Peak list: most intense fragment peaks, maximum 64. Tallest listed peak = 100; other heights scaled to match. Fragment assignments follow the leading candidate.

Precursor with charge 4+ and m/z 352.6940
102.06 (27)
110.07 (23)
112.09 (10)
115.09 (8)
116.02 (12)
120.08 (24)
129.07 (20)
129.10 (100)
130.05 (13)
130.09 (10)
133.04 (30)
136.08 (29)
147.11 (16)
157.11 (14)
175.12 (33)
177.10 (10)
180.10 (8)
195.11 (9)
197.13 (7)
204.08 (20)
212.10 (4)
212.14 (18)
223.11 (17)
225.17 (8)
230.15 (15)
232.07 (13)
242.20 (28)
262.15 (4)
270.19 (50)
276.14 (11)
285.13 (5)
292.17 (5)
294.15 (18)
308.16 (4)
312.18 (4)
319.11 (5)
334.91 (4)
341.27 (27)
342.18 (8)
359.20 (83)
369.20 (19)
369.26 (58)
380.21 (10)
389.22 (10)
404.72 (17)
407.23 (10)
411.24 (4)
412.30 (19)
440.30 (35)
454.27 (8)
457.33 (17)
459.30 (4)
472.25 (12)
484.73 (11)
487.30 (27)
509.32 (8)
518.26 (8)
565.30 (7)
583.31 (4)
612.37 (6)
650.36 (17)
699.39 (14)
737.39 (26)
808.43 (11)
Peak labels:
359.20	y3
369.26	b3
270.19	b2
440.30	b4
175.12	y1
133.04	Imm-C(cam)
136.08	Imm-Y
242.20	a2
487.30	y4
341.27	a3
737.39	y6
204.08	AC(cam)-CO internal
412.30	a4
369.20	y6++
212.14	b4-NH3++
404.72	y7++
650.36	y5
157.11	y1-H2O
232.07	AC(cam) internal
484.73	y8++
808.43	y7
112.09	Imm-R-NH3
342.18	y3-NH3
565.30	b10-NH3++
319.11	C(cam)AS internal
292.17	YK internal
262.15	y2
Leading candidate: RIVAC(cam)ASYKPSR 0.99
Modified residues: carbamidomethylation on C5 | Precursor mass error: +1.2 ppm | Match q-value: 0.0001 | From protein: Complement C5 (C5, P01031) | Residues: 1401-1412 | Organism: Homo sapiens | Neutral mass: 1406.747 Da | Residues whose order the peaks leave open: R1-I2

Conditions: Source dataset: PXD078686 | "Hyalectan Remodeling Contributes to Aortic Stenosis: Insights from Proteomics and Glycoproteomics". The sample was taken from Homo sapiens. Sample conditions: material: aortic valve leaflet; extract: 4 M guanidine hydrochloride extract (core matrisome), deglycosylated. Enzymatic digestion was performed using trypsin. The spectra come from Q Exactive HF, and fragmentation was by HCD.